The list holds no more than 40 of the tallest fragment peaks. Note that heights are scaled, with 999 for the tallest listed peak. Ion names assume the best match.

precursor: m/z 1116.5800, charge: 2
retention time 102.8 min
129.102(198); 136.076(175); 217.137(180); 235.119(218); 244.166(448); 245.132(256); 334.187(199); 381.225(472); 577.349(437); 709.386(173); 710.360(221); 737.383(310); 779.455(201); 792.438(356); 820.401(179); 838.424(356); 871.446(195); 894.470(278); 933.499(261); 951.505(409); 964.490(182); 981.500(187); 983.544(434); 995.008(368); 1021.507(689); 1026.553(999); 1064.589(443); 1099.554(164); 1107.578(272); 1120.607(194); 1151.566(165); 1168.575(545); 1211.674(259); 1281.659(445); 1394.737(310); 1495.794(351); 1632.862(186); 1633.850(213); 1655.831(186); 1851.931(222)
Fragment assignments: 129.102 y1-H2O; 217.137 a2; 235.119 internal HP; 244.166 y2; 245.132 b2; 334.187 internal PVH; 381.225 y3; 577.349 y5; 709.386 a6; 737.383 b6; 792.438 y7; 820.401 b7-H2O; 838.424 b7; 933.499 b8-H2O; 951.505 b8; 964.490 y9; 995.008 b18(2+); 1021.507 y10; 1064.589 b9; 1107.578 precursor-H2O(2+); 1151.566 y11-NH3; 1168.575 y11; 1211.674 b10; 1281.659 y12; 1394.737 y13; 1495.794 y14; 1632.862 y15; 1655.831 b15; 1851.931 b17
Proposed sequence: MLINQHTLLFGGDTNPVHPK
P(correct): 0.99
PTMs: none | Elemental formula: C100H158N28O28S | Monoisotopic mass: 2231.1521 Da | Error: -3.0 ppm | From protein: [Pyruvate dehydrogenase (acetyl-transferring)] kinase isozyme 3, mitochondrial (PDK3, Q15120)

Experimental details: The origin of the sample is Homo sapiens. Conditions of this sample: run type: fraction series; strain: HEK293; material: cells; dose: 250 µg peptide; fraction: 06. Protease for the digest: trypsin. Dissociation method: HCD.